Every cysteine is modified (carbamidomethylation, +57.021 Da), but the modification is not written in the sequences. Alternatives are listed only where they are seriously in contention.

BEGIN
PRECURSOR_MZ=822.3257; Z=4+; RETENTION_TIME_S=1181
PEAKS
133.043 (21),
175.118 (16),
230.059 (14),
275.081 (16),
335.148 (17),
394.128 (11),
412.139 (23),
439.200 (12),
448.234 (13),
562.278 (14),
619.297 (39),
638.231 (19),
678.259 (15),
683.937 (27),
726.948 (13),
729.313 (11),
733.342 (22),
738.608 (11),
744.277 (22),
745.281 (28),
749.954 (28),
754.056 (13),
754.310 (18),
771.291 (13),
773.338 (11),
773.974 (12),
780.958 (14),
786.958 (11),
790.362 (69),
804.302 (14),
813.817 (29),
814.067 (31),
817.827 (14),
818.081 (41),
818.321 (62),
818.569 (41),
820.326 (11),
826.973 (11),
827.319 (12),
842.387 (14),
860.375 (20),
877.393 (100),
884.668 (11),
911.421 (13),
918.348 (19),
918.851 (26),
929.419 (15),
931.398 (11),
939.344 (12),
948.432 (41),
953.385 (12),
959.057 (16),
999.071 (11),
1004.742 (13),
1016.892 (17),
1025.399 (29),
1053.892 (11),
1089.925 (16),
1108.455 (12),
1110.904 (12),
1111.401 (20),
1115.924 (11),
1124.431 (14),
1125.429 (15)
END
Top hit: CNHGFILSHNNDCIDVDECASGNGNLCR, carrying a calcium ion in place of two protons (+37.947 Da) at an undetermined site
Assignment confidence: fairly high, 90%
From protein: Fibrillin-1 (FBN1, P35555) | Species: Homo sapiens
Labelled peaks:
175.118	y1
335.148	y2
448.234	y3
562.278	y4
619.297	y5
733.342	y6
790.362	y7
877.393	y8
439.200	y8^2
948.432	y9
1108.455	y10
745.281	y13^2
939.344	y16^2
1053.892	y18^2
1110.904	y19^2
959.057	y25^3
1004.742	y26^3
275.081	b2
412.139	b3
729.313	b6
842.387	b7
929.419	b8
1025.399	b17^2
683.937	b17^3
1089.925	b18^2
726.948	b18^3
773.338	y7-17
860.375	y8-17
931.398	y9-17
394.128	b3-18
911.421	b8-18
1016.892	b17-17^2
133.043	a1
817.827	precursor-18^4
818.081	precursor-18^4 isotope
1111.401	y19^2 isotope

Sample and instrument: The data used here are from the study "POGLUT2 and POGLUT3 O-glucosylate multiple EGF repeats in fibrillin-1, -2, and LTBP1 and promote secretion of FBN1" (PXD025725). Sample organism: Homo sapiens. The sample: strain: HEK293T; material: recombinant protein purified from conditioned medium; genotype: POGLUT2 and POGLUT3 double knockout; protein: FBN1 C-terminal fragment. The protease here was trypsin. Mass spectrometer Q Exactive, fragmentation HCD.